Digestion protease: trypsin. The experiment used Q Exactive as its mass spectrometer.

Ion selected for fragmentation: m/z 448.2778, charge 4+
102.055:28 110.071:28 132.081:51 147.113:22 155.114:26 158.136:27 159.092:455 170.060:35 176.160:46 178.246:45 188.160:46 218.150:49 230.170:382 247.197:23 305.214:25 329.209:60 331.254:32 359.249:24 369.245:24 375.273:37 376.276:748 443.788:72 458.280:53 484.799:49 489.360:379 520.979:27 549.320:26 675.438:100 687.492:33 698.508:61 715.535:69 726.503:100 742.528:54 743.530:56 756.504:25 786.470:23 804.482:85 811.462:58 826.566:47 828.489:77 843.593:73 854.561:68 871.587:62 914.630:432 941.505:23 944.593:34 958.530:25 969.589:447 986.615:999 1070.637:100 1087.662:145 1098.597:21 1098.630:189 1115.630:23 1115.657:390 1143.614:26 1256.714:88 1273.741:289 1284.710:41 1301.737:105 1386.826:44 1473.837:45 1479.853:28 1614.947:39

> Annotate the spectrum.
376.276: y_1 +K[+229.1629]
489.360: y_2 +I
675.438: y_3 +W
804.482: y_4 +E
743.530: b_2 +[+229.1629]-RK[+229.1629]
871.587: b_3 +Q
986.615: b_4 +D
1115.657: b_5 +E
1301.737: b_6 +W
359.249: y_1-17
786.470: y_4-18
1386.826: y_7-18
726.503: b_2-17
854.561: b_3-17
969.589: b_4-17
1098.630: b_5-17
1284.710: b_6-17
715.535: a_2
843.593: a_3
1087.662: a_5
1273.741: a_6
102.055: imm. E
159.092: imm. W
230.170: intact tag

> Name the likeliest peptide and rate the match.
[+229.1629]-RK[+229.1629]QDEWIK[+229.1629] - confident, 99%

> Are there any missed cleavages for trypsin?
2 skipped, after R1 and K2.